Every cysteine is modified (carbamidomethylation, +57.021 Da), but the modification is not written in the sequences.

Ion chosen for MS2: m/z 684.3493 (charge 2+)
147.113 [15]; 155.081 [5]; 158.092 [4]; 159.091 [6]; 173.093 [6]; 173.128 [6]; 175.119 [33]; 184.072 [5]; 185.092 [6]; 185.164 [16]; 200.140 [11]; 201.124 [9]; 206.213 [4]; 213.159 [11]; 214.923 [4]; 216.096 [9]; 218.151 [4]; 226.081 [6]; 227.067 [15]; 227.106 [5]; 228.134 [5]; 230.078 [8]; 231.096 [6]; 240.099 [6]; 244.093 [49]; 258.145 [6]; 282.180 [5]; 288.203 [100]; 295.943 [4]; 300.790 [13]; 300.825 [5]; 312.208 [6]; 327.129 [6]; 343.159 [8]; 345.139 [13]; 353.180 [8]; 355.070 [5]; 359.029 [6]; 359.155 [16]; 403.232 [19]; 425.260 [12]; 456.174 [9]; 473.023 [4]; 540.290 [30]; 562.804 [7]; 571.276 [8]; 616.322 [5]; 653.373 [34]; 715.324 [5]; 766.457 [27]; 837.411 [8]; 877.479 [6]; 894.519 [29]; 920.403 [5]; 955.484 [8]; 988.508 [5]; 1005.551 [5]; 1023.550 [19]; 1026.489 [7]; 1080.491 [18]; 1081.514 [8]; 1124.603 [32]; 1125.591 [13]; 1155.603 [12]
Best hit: DQTEQILHDIR
Confidence: almost certain, 99%
Modified residues: none
Chemical formula: C57H94N18O21
Monoisotopic mass: 1366.6841 Da
Intensity explained: 63%
Bonds covered: 9 of 10
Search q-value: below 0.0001
Observed mass: 1366.684 Da
Fragment assignments: y1-NH3 at 158.092, y1 at 175.119, a2 at 216.096, b2-H2O at 226.081, b2-NH3 at 227.067, TE internal at 231.096, b2 at 244.093, y2 at 288.203, b3-H2O at 327.129, b3 at 345.139, QTE internal at 359.155, y3 at 403.232, b4-H2O at 456.174, y4 at 540.290, y9 2+ at 562.804, y5 at 653.373, b6 at 715.324, y6 at 766.457, y7-NH3 at 877.479, y7 at 894.519, y8-H2O at 1005.551, y8 at 1023.550, b9 at 1080.491, y9 at 1124.603

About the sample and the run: Material from Rattus norvegicus was analysed. Experimental condition: strain: Sprague-Dawley; material: liver; treatment: none (standard diet alone); dose: 0 mg/kg body weight; medium: standard diet; time: 12 weeks. The proteins had been digested by trypsin. Precursors were fragmented using HCD; instrument: Q Exactive.